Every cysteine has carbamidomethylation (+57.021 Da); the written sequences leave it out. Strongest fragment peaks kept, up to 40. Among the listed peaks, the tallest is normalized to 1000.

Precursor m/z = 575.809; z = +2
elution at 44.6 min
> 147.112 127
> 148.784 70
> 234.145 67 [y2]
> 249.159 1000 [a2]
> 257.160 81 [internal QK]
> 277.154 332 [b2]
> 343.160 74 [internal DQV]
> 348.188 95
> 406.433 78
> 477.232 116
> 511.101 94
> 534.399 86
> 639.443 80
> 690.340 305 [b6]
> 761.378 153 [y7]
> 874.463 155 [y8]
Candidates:
#1 IYIGDQVQKS - good, 85%
Modifications: none | Chemical formula: C51H83N13O17 | Share of listed intensity explained: 74% | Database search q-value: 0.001 | Source protein: Exportin-7 (XPO7, Q9UIA9) | Position in protein: 560-569 | Protein's organism: Homo sapiens | Neutral mass: 1149.603 Da | Order taken from the database: I1-Y2, G4-Q6, V7-Q8, K9-S10

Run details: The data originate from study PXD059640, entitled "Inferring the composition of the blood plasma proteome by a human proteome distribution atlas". Sample species: Homo sapiens. Enzymatic digestion was performed using trypsin. Peptides were fragmented with HCD and the spectra were recorded on Q Exactive.